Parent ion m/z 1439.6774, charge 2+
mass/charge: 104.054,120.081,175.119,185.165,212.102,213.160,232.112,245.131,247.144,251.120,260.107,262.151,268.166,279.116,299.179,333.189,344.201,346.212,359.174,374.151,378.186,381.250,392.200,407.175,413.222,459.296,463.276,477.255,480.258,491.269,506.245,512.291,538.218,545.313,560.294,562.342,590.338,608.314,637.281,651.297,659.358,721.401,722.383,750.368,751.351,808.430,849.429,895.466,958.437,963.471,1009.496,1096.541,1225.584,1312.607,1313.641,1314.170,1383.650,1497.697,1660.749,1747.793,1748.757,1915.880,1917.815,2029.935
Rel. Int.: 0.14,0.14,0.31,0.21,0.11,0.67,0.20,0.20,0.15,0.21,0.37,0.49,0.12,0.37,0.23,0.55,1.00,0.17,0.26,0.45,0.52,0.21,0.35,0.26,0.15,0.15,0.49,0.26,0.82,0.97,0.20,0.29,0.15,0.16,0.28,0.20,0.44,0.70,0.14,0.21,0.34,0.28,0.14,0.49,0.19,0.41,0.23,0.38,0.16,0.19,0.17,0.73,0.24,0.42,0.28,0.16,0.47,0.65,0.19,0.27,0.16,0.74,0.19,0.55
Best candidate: VLMFVC[+57.0215]VNPASYNASESNSSLQFASR (0.99)
PTMs: carbamidomethylation on C6; Chemical formula: C124H192N34O41S2; Precursor error: -0.8 ppm; Bond coverage: 22 of 25; Taxon: Trypanosoma brucei; Observed mass: 2877.340 Da
Ion assignments: immonium M at 104.054 | immonium F at 120.081 | y1 at 175.119 | a2 at 185.165 | internal NP at 212.102 | b2 at 213.160 | internal VC[+57.0215]-CO at 232.112 | internal LM at 245.131 | internal FV at 247.144 | internal MF-CO at 251.120 | internal VC[+57.0215] at 260.107 | y2 at 262.151 | internal MF at 279.116 | y3 at 333.189 | b3 at 344.201 | internal VC[+57.0215]V at 359.174 | internal C[+57.0215]VN at 374.151 | internal MFV at 378.186 | internal LMF at 392.200 | internal FVC[+57.0215] at 407.175 | a4 at 463.276 | y4 at 480.258 | b4 at 491.269 | internal FVC[+57.0215]V at 506.245 | internal MFVC[+57.0215] at 538.218 | a5 at 562.342 | b5 at 590.338 | y5 at 608.314 | y6 at 721.401 | b6 at 750.368 | y7 at 808.430 | b7 at 849.429 | y8 at 895.466 | y18²⁺ at 958.437 | b8 at 963.471 | y10 at 1096.541 | y11 at 1225.584 | y12 at 1312.607 | y13 at 1383.650 | y14 at 1497.697 | y15 at 1660.749 | y16 at 1747.793 | y18 at 1915.880 | y19 at 2029.935

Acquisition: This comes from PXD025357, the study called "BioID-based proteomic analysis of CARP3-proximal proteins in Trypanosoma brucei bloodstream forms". organism=Trypanosoma brucei. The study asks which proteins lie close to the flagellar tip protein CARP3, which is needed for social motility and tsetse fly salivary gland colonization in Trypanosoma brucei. The sample: material: cells; time: bloodstream form. The digesting enzyme was trypsin. Measured on Q Exactive. Where isotope peaks gave a fragment's charge, it was converted to its singly charged m/z.